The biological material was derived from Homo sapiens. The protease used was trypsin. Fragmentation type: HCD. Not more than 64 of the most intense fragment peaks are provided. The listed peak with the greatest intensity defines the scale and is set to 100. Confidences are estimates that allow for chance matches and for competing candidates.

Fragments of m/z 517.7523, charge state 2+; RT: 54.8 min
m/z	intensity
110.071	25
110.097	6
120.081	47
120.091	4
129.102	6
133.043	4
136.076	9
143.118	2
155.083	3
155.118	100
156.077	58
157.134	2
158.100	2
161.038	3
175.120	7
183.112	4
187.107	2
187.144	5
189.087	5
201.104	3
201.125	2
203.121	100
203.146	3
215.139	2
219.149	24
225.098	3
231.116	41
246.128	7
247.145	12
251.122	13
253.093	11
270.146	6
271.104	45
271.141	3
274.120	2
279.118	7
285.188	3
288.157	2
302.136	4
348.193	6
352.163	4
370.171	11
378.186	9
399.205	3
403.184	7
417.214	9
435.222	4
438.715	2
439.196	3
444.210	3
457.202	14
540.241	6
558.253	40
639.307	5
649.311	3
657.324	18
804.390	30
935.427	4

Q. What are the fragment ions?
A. [(156.077, "y_1"), (271.104, "y_2"), (370.171, "y_3"), (457.202, "y_4"), (558.253, "y_5"), (657.324, "y_6"), (804.390, "y_7"), (935.427, "y_8"), (231.116, "b_2"), (378.186, "b_3"), (253.093, "y_2-18"), (352.163, "y_3-18"), (439.196, "y_4-18"), (540.241, "y_5-18"), (639.307, "y_6-18"), (203.121, "a_2"), (183.112, "int(VT-18)"), (187.107, "int(SV)"), (189.087, "int(TS)"), (201.125, "int(VT)"), (219.149, "int(FV-28)"), (247.145, "int(FV)"), (251.122, "int(MF-28)"), (270.146, "int(VTS-18)"), (279.118, "int(MF)"), (288.157, "int(VTS)"), (302.136, "int(SVD)"), (348.193, "int(FVT)"), (403.184, "int(TSVD)"), (435.222, "int(FVTS)"), (110.071, "immonium H"), (120.081, "immonium F")]

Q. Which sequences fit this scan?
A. {"VMFVTSVDH": "99%"}

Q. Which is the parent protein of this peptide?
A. Protocadherin-12 (PCDH12, Q9NPG4), residues 693 to 701.